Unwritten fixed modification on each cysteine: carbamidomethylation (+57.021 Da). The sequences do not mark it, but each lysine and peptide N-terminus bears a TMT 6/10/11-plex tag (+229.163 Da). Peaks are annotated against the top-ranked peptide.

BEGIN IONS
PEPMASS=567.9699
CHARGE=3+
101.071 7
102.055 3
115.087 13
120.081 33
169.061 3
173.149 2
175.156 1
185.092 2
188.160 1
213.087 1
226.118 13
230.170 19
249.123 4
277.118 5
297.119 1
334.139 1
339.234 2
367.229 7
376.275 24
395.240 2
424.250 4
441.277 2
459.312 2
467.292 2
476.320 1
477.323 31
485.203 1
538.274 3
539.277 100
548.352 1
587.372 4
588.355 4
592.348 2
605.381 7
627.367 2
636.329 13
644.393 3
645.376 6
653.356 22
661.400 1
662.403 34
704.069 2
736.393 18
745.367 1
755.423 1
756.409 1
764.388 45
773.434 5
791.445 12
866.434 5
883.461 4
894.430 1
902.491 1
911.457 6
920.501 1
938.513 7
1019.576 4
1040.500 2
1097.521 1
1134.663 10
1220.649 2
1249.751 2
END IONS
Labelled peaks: 376.275 is y1, 477.323 is y2, 605.381 is y3, 662.403 is y4, 791.445 is y5, 938.513 is y6, 367.229 is b1, 424.250 is b2, 539.277 is b3, 636.329 is b4, 764.388 is b5, 911.457 is b6, 1040.500 is b7, 1097.521 is b8, 459.312 is y2-18, 587.372 is y3-18, 588.355 is y3-17, 644.393 is y4-18, 645.376 is y4-17, 773.434 is y5-18, 920.501 is y6-18, 894.430 is b6-17, 339.234 is a1, 736.393 is a5, 883.461 is a6, 185.092 is int DP-28, 213.087 is int DP, 226.118 is int PQ, 249.123 is int FE-28, 277.118 is int FE, 334.139 is int FEG, 101.071 is immonium Q, 102.055 is immonium E, 120.081 is immonium F, 230.170 is cleaved tag
Proposed sequence: HGDPQFEGQTK
Reliability: almost certain, 99%
Elemental formula: C69[13C]8H118N18[15N]2O23; Precursor mass error: -0.5 ppm; Backbone bonds with an ion: 10 of 10; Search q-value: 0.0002; Order taken from the database: none

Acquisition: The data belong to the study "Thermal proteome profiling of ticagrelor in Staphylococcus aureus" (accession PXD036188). This one is from Staphylococcus aureus. Recorded for this sample: tmt mix: ticagrelor doses and temperatures (2D thermal proteome profiling). Proteolysis was carried out with trypsin. Data acquired on Q Exactive.